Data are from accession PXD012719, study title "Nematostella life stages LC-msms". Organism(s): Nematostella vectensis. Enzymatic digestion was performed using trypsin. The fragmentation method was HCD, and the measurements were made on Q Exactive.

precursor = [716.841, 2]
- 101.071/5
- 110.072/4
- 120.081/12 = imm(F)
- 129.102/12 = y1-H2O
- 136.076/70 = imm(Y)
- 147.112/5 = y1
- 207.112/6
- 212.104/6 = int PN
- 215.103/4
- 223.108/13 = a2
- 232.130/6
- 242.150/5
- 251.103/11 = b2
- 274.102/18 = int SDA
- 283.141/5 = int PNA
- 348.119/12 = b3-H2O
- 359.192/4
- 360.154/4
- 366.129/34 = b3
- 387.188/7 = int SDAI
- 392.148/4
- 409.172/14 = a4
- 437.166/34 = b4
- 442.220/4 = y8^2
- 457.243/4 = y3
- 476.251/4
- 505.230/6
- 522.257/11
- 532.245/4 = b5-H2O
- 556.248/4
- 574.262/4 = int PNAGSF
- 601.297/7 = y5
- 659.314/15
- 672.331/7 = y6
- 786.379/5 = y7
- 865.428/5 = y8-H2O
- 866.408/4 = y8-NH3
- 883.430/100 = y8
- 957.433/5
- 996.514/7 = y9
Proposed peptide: YSDAIPNAGSFYK - 99%
Chemical formula: C66H93N15O21; Share of listed intensity explained: 82%; Bonds covered: 9 of 12; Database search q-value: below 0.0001; Source protein: Endoglucanase (NEMVEDRAFT_v1g83869, A7RJE2); Observed mass: 1431.667 Da